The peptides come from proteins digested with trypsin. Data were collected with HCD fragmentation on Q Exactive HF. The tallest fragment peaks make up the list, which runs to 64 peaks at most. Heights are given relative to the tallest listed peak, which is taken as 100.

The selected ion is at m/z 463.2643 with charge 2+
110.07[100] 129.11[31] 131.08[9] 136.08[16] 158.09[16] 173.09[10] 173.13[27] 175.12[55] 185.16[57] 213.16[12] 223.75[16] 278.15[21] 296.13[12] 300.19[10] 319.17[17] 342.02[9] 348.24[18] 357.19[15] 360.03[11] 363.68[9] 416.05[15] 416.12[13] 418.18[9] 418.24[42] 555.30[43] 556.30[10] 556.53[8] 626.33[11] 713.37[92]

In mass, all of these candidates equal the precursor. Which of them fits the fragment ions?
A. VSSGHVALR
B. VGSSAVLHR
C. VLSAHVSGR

Final answer: C, VLSAHVSGR. Looking at matched b and y ions, we get 1 for A, 1 for B and 10 for C.

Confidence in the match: high
Labelled peaks:
- 110.07: imm(H)
- 158.09: y1-NH3
- 175.12: y1
- 185.16: a2
- 213.16: b2
- 278.15: y5 2+
- 296.13: int(SAH)
- 300.19: b3
- 319.17: y3
- 357.19: y7 2+
- 418.24: y4
- 555.30: y5
- 626.33: y6
- 713.37: y7